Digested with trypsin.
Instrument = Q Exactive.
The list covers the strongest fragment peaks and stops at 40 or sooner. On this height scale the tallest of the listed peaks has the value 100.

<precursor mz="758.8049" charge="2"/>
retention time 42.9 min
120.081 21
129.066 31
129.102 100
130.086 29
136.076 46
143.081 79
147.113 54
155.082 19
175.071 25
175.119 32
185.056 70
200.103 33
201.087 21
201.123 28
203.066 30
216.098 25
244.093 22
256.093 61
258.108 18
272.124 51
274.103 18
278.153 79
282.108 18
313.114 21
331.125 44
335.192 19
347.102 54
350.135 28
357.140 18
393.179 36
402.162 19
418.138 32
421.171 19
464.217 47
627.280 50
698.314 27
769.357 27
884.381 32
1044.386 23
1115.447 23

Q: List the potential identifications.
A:
1. DSAGAAC(cam)DAAYADMK | 99%

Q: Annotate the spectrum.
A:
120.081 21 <none>
129.066 31 <internal AG>
129.102 100 <y1-H2O>
130.086 29 <y1-NH3>
136.076 46 <imm. Y>
143.081 79 <internal AA>
147.113 54 <y1>
155.082 19 <none>
175.071 25 <a2>
175.119 32 <none>
185.056 70 <b2-H2O>
200.103 33 <internal AGA>
201.087 21 <none>
201.123 28 <none>
203.066 30 <b2>
216.098 25 <internal SAG>
244.093 22 <none>
256.093 61 <b3-H2O>
258.108 18 <internal DAA>
272.124 51 <none>
274.103 18 <b3>
278.153 79 <y2>
282.108 18 <none>
313.114 21 <b4-H2O>
331.125 44 <b4>
335.192 19 <none>
347.102 54 <internal AC(cam)D>
350.135 28 <internal YAD>
357.140 18 <none>
393.179 36 <y3>
402.162 19 <b5>
418.138 32 <internal AAC(cam)D>
421.171 19 <internal DAAY>
464.217 47 <y4>
627.280 50 <y5>
698.314 27 <y6>
769.357 27 <y7>
884.381 32 <y8>
1044.386 23 <none>
1115.447 23 <y10>

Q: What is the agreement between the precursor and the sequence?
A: With a calculated m/z of 758.8058, the error comes to -1.2 ppm.

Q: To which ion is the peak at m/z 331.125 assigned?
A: Peak m/z 331.125 -> b4: the first 4 residues (DSAG), charge 1+.

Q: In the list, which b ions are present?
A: b2, b3, b4 and b5.